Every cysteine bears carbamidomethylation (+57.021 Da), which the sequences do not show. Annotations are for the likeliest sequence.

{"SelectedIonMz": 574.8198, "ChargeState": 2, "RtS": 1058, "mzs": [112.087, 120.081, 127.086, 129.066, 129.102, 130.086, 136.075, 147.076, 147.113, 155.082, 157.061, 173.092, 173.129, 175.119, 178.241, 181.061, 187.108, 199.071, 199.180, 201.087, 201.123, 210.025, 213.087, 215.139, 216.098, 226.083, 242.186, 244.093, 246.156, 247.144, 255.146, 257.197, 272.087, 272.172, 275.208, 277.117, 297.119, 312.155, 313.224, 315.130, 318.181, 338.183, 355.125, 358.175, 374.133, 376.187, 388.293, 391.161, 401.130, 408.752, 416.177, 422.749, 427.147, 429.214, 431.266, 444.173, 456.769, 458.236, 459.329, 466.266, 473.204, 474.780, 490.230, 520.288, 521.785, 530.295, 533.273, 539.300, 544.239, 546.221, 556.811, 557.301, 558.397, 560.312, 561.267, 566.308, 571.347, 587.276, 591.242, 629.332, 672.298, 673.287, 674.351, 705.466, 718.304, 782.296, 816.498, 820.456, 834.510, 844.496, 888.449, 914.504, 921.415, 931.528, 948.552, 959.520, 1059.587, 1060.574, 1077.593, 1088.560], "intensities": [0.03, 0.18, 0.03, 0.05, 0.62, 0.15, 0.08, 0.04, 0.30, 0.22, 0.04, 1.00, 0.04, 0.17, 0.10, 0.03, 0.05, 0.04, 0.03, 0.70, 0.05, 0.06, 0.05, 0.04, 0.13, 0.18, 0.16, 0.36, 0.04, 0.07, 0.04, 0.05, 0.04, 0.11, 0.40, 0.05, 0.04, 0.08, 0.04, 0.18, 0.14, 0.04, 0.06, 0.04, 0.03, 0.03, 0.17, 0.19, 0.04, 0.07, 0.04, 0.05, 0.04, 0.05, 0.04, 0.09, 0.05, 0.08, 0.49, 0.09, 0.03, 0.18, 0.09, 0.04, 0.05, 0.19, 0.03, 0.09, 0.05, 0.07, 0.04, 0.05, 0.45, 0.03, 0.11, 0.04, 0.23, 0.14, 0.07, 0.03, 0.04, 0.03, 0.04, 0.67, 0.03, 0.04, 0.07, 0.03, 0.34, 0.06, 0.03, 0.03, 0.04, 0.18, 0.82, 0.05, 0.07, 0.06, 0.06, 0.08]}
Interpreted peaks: 120.081 (F immonium); 129.102 (y(1)-H2O+); 130.086 (y(1)-NH3+); 147.113 (y(1)+); 173.092 (a(2)+); 201.087 (b(2)+); 216.098 (int. EN-CO); 226.083 (int. EN-H2O); 242.186 (int. LK); 244.093 (int. EN); 247.144 (int. FV); 257.197 (y(2)-H2O+); 275.208 (y(2)+); 277.117 (int. EF); 297.119 (b(3)-H2O+); 313.224 (int. ALK); 315.130 (b(3)+); 318.181 (int. FVA); 358.175 (int. EFV-H2O); 376.187 (int. EFV); 388.293 (y(3)+); 391.161 (int. NEF); 408.752 (y(7)-H2O++); 416.177 (a(4)+); 427.147 (b(4)-NH3+); 431.266 (int. FVAL); 444.173 (b(4)+); 459.329 (y(4)+); 466.266 (y(8)-NH3++); 474.780 (y(8)++); 490.230 (int. NEFV); 530.295 (y(9)-H2O++); 539.300 (y(9)++); 558.397 (y(5)+); 566.308 (precursor-NH3++); 591.242 (b(5)+); 672.298 (b(6)-H2O+); 673.287 (b(6)-NH3+); 705.466 (y(6)+); 816.498 (y(7)-H2O+); 834.510 (y(7)+); 931.528 (y(8)-NH3+); 948.552 (y(8)+); 1059.587 (y(9)-H2O+); 1060.574 (y(9)-NH3+); 1077.593 (y(9)+)
ID: AENEFVALKK (almost certain, 99%)
Modifications: none | Formula: C52H85N13O16 | Explained intensity: 75% | Backbone bonds with an ion: 9 of 9 | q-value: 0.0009

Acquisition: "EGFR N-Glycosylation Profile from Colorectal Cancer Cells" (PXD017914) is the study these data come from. The sample was taken from Homo sapiens. The sample: material: EGFR immunoprecipitate from colorectal cancer cells (in-gel digest); extract: EGFR immunoprecipitation, ~170 kDa gel band. enzyme=trypsin. Spectra were recorded on Orbitrap Fusion using HCD fragmentation.